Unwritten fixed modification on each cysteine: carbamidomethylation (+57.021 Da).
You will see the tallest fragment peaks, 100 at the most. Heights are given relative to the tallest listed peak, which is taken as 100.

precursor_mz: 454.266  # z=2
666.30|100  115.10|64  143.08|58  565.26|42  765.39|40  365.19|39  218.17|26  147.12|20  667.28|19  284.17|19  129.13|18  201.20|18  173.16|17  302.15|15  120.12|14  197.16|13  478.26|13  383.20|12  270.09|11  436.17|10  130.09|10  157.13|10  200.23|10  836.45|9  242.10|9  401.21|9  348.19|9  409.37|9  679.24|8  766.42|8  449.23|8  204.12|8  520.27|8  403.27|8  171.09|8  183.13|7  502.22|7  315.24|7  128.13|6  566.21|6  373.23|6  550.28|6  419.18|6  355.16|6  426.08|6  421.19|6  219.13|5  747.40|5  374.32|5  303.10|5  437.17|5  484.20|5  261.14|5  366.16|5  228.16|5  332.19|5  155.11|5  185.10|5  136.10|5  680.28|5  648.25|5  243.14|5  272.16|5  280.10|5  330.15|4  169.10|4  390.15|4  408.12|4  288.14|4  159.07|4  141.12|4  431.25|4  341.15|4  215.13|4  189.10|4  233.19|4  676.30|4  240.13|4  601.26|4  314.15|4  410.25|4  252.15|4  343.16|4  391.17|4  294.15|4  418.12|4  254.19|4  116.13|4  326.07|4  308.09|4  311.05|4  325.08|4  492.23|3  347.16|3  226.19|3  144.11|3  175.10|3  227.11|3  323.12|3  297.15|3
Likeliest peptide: VKN[Deamidated]SLFAK
Conf.: very high
Chemical formula: C42H70N10O12 | Intensity explained: 25% | Neutral mass: 906.517 Da
Fragment assignments: y1 at 147.12 | y2 at 218.17 | y3 at 365.19 | y4 at 478.26 | y5 at 565.26 | b2 at 228.16 | b3 at 343.16 | y1-H2O at 129.13 | y2-NH3 at 201.20 | y3-H2O at 347.16 | y3-NH3 at 348.19 | b3-H2O at 325.08 | b3-NH3 at 326.07 | a2 at 200.23 | a3 at 315.24 | imm. F at 120.12 | y3 iso1 at 366.16 | y5 iso1 at 566.21

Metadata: The sample derives from Plasmodium berghei anka. Formaldehyde-fixed parasites lysed in RIPA, anti-HA magnetic bead immunoprecipitation, on-bead urea reduction/alkylation and trypsin digestion, C18 desalting; nanoLC-ESI-MS/MS DDA on Q Exactive Plus or Orbitrap Fusion Lumos, 90 min C18 gradient. Conditions of this sample: strain: ANKA; extract: anti-HA co-immunoprecipitation. The fragment scans are low resolution (about ±0.5 m/z).